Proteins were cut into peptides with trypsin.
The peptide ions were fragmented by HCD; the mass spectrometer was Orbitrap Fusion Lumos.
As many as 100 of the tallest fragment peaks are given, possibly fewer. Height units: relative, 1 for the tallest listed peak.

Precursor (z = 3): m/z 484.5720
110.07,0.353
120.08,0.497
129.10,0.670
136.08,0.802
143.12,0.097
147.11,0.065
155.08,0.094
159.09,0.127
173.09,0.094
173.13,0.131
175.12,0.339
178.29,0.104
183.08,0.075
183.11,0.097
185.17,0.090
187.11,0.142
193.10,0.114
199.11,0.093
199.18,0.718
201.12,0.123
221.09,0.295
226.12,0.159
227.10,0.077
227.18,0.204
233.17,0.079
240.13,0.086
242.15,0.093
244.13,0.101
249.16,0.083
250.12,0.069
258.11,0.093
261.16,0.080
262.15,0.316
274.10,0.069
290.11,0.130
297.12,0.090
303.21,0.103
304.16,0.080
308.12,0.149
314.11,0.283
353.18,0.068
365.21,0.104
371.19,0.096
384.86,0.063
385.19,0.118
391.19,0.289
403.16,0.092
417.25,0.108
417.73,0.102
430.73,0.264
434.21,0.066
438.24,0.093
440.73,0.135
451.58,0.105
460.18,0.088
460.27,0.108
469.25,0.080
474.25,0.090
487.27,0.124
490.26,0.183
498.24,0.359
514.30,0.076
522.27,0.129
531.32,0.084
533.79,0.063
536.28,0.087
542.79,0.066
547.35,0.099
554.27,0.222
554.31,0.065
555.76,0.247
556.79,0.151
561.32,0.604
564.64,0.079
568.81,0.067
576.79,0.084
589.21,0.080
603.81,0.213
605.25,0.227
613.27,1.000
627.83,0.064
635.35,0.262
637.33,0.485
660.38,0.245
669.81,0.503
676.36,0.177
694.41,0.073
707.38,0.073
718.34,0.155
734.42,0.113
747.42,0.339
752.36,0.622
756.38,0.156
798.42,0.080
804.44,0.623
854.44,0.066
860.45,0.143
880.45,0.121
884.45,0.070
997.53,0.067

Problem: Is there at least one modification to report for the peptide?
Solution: None to report.

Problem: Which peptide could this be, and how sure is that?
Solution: LLDDDKDFVESR [confident]

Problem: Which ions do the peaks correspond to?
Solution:
120.08	F immonium
175.12	y1
199.18	a2
227.18	b2
262.15	y2
391.19	y3
440.73	y7²⁺
490.26	y4
498.24	y8²⁺
555.76	y9²⁺
613.27	y10²⁺
637.33	y5
669.81	y11²⁺
752.36	y6
880.45	y7